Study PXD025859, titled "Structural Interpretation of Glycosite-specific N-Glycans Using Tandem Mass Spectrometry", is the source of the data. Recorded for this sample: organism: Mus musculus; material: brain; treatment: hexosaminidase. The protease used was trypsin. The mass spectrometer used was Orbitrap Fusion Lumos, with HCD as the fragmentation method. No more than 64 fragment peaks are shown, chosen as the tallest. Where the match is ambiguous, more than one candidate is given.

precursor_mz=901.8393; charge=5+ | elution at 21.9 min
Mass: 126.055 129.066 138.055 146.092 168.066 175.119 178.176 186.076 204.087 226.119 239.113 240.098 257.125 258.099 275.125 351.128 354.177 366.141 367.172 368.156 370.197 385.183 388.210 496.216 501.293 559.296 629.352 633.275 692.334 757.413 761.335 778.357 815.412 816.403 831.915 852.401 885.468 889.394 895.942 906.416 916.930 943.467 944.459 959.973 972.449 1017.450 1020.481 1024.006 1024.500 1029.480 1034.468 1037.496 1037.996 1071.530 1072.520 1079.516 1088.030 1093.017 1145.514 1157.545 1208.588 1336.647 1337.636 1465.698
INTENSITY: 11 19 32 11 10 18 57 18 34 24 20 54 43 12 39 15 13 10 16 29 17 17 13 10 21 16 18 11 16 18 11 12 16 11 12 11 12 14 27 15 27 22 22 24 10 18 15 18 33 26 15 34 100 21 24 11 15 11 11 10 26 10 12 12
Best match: HHLLQQQQQQQHQQQQQQQPQQQQQ[Deamidated]QHQQQQQQQR
Match probability: 35%
Other possibilities: HHLLQQQQQQQHQQQQQQQPQQQQQQ[Deamidated]HQQQQQQQR (20%); HHLLQQQQQQQHQQQQQQQPQQQQQQHQQQQQQQR via the M+1 peak (15%); HHLLQQQQQQQHQQQQQQQPQQQ[Deamidated]QQQHQQQQQQQR (5%); other (25%)
Precursor neutral mass: 4504.160 Da
What each peak is (first sequence): {"1038.00": "y16²⁺", "257.13": "QQ internal", "275.13": "b2", "1024.50": "b16²⁺+i", "895.94": "b14²⁺", "916.93": "y14-NH3²⁺", "1208.59": "y9", "1029.48": "y16-NH3²⁺", "959.97": "b15²⁺", "226.12": "QP internal", "943.47": "y7", "1071.53": "y8", "501.29": "b4", "629.35": "b5", "1024.01": "b16²⁺", "175.12": "y1", "757.41": "b6", "370.20": "b3-H2O", "385.18": "QQQ internal", "692.33": "y16³⁺", "559.30": "y4", "815.41": "y6", "1088.03": "b17²⁺", "388.21": "b3", "354.18": "QQP internal", "1465.70": "y11", "885.47": "b7", "831.92": "b13²⁺", "1079.52": "y25³⁺", "1157.55": "y18-NH3²⁺", "1336.65": "y10"}